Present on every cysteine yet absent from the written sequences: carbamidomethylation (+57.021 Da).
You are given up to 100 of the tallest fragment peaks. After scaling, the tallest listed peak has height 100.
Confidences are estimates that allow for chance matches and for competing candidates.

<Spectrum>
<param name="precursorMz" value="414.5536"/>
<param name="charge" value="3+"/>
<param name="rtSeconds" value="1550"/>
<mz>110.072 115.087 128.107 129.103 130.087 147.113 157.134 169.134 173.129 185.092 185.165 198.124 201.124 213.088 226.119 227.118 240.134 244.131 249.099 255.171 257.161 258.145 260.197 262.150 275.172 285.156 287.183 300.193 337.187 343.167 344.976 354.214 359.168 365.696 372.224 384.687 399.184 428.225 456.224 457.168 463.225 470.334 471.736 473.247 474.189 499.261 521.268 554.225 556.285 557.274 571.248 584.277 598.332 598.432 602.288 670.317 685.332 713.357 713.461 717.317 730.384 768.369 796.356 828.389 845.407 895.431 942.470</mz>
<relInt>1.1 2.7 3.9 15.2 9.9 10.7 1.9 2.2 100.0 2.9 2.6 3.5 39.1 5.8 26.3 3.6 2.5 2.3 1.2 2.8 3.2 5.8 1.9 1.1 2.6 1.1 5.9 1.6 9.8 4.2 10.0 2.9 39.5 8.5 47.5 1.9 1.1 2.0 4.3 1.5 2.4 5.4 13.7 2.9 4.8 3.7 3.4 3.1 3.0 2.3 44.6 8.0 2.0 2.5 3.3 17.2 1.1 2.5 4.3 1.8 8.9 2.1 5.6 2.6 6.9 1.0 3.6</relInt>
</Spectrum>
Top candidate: SLVPDSRDPQK, 99%
Modifications: none; Molecular formula: C52H88N16O19; Calculated mass: 1240.6412 Da; Precursor mass error: -1.8 ppm; Share of listed intensity explained: 75%; Bonds covered: 8 of 10; Protein match: Arf-GAP domain and FG repeat-containing protein 2 (AGFG2, O95081); Residues: 120-130; Protein's organism: Homo sapiens; Precursor neutral mass: 1240.639 Da
Assigned peaks: 129.103 [y1-H2O], 130.087 [y1-NH3], 147.113 [y1], 173.129 [a2], 185.092 [internal-PD-CO], 198.124 [internal-PQ-CO], 201.124 [b2], 213.088 [internal-PD], 226.119 [internal-PQ], 244.131 [y4^2], 257.161 [y2-H2O], 258.145 [y2-NH3], 275.172 [y2], 300.193 [b3], 354.214 [y3-H2O], 359.168 [internal-DSR], 365.696 [y6^2], 372.224 [y3], 456.224 [internal-PDSR], 463.225 [y8-NH3^2], 471.736 [y8^2], 521.268 [y9^2], 571.248 [internal-PDSRD], 713.357 [y6-NH3], 730.384 [y6], 828.389 [y7-NH3], 845.407 [y7], 942.470 [y8]

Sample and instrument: The sample comes from Homo sapiens. MS2 fragmentation method: HCD.